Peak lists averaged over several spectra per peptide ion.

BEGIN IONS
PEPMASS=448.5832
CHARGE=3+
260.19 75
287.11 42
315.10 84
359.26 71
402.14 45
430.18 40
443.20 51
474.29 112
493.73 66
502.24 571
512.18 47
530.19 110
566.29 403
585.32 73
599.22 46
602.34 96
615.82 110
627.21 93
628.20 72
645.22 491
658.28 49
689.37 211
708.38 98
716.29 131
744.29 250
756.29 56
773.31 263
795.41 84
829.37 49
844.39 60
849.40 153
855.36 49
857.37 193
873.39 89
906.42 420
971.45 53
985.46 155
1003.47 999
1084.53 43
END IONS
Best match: IVKPGC(cam)SQDVLK
Posterior probability: 0.99
Mods: carbamidomethylation on C6
Elemental formula: C58H102N16O18S
Order taken from the database: L11-K12
Ion assignments: y2 (260.19); int PGC(cam) (315.10); y3 (359.26); int PGC(cam)S (402.14); int SQDV (430.18); int KPGC(cam) (443.20); y4 (474.29); y9-17(2+) (493.73); y9(2+) (502.24); int PGC(cam)SQ (530.19); y10(2+) (566.29); y5-17 (585.32); y5 (602.34); y11(2+) (615.82); int PGC(cam)SQD (645.22); y6 (689.37); y7 (849.40); y8 (906.42); b9 (985.46); y9 (1003.47); b10 (1084.53)

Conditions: The material is from Zea mays. Fragmented by CID.